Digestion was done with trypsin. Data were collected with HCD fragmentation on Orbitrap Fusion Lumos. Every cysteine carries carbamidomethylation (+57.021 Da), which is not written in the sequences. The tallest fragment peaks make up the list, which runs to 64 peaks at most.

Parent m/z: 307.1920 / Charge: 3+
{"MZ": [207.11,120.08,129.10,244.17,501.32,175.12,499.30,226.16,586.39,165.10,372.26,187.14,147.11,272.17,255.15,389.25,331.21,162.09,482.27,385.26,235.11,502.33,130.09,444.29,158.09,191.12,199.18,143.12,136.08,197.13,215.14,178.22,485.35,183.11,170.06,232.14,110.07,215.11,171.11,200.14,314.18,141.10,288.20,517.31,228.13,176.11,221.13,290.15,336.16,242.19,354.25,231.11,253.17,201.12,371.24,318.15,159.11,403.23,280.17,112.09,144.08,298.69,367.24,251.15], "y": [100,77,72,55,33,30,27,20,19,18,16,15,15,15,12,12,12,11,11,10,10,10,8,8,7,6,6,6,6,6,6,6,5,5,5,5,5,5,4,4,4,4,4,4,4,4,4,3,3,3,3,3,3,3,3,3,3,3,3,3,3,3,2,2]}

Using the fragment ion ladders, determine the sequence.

The precursor's neutral mass is 918.554 Da, given m/z 307.1920 and charge 3+.

y series read C-terminus first; origin at water plus a proton (19.018):
y1 147.11: +128.09 = K
y2 244.17: +97.06 = P
y3 372.26: +128.09 = K
y4 485.35: +113.09 = L/I
y5 586.39: +101.04 = T
What remains between the final y ion and the whole peptide (MH+)? 333.17 = a stretch of undetermined residues

That gives [gap 333.17]TLKPK; these steps do not settle the rest. Leu and Ile weigh the same, so both are written L.

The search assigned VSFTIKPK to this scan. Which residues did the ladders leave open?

Gap 333.17 -> VSF (333.169)
Calculated mass 918.554 Da; observed 918.554 Da.

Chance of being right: 0.99
Annotation: immonium F at 120.08; y1-H2O at 129.10; y1-NH3 at 130.09; y1 at 147.11; a2 at 159.11; y2-H2O at 226.16; y2 at 244.17; internal SFT-H2O at 318.15; internal SFT at 336.16; y3-H2O at 354.25; y6²⁺ at 367.24; y3 at 372.26; y4 at 485.35; y5 at 586.39